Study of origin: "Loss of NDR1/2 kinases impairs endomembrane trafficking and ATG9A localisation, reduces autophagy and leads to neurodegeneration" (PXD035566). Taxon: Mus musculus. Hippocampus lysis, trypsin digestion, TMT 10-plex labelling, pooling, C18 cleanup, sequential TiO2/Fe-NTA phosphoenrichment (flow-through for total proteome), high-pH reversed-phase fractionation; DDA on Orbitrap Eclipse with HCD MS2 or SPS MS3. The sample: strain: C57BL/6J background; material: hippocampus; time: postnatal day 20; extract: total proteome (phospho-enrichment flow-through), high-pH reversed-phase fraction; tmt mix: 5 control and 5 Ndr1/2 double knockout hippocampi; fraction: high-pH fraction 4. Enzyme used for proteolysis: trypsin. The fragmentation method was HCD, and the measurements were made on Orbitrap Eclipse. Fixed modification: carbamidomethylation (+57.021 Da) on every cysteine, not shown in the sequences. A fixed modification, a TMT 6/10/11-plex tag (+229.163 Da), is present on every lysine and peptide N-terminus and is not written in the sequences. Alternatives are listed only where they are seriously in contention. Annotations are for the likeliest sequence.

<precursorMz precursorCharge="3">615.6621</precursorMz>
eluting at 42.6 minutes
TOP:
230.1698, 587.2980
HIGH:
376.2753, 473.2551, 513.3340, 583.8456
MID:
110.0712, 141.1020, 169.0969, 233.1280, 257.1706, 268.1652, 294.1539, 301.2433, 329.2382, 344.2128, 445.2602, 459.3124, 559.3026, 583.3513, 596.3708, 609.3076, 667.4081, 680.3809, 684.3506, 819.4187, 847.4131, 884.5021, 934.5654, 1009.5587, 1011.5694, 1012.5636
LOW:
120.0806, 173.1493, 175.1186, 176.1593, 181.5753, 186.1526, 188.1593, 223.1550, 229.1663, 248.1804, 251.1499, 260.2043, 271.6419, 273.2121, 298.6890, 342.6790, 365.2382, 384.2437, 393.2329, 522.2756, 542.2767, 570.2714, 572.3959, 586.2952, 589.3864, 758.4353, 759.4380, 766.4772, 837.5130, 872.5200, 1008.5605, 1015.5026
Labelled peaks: y1 +K (376.28); y2 +H (513.33); y2++ (257.17); b1 +N (344.21); b2 +E (473.26); b3 +N (587.30); b4 +P (684.35); b5 +Y (847.41); b7 +PA (1015.50); y3-CH4SO (596.37); y4-CH4SO (667.41); y5-CH4SO (766.48); y6-CH4SO (837.51); y7-CH4SO (934.57); b3-NH3 (570.27); a2 (445.26); a3 (559.30); a5 (819.42); int(PA-CO) (141.10); int(PA) (169.10); int(PAV) (268.17); immonium H (110.07); tag ion (230.17)
Putative peptide: NENPYPAVAM[Oxidation]HK [0.99]
Calculated monoisotopic mass: 1843.9656 Da | Explained intensity: 63% | Cleavages seen: 8 of 11 | Species: Mus musculus | Neutral mass: 1843.964 Da